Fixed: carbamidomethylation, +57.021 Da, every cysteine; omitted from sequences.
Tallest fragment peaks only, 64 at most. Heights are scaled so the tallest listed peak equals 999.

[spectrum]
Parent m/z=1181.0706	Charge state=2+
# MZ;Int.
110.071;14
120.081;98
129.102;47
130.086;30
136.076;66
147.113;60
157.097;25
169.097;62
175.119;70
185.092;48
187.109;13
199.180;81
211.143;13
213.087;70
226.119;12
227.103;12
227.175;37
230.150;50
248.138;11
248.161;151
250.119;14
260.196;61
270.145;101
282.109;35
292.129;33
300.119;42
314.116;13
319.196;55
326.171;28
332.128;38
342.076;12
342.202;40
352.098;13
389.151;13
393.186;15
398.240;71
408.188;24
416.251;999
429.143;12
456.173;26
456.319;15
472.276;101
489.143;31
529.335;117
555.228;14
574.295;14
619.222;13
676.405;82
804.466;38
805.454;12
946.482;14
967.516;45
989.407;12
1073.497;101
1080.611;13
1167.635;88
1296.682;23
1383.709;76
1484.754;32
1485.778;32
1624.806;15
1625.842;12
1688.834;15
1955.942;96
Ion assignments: y1 +K 147.113 | y2 +T 248.161 | y3 +A 319.196 | y4 +P 416.251 | y5 +L 529.335 | y6 +F 676.405 | y7 +Q 804.466 | y8 +Y 967.516 | y9 +L 1080.611 | y10 +S 1167.635 | y11 +E 1296.682 | y12 +S 1383.709 | y13 +T 1484.754 | y15 +GM(ox) 1688.834 | b2 +II 227.175 | b3 +D 342.202 | y1-H2O 129.102 | y1-NH3 130.086 | y2-H2O 230.150 | y4-H2O 398.240 | y18-CH4SO 1955.942 | a2 199.180 | int PS-CO 157.097 | int PA 169.097 | int PS 185.092 | int LP 211.143 | int DP 213.087 | int PAT 270.145 | int DPS-H2O 282.109 | int YQ 292.129 | int DPS 300.119 | int PSM(ox)-H2O 314.116 | int IDP 326.171 | int PSM(ox) 332.128 | int M(ox)GM(ox) 352.098 | int PSM(ox)G 389.151 | immonium F 120.081 | immonium Y 136.076
Sequence: IIDPSM(ox)GM(ox)TSESLYQFLPATK, high, 99%
Chemical formula: C104H165N23O35S2
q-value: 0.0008
Order not shown by the fragments: P4-M6, G7-M8

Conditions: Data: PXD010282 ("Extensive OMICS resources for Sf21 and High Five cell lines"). Species listed for the study: Spodoptera frugiperda and Trichoplusia ni. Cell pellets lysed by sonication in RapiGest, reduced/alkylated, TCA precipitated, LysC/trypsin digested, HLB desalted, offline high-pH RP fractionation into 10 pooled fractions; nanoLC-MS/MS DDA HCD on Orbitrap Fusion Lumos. The sample: strain: Sf21; material: cells; extract: tryptic peptides, high pH reversed-phase prefractionated; method: MaxQuant Andromeda peak list, HCD FTMS. enzyme=trypsin. Fragments with a clear isotope pattern were recalculated as singly charged ions.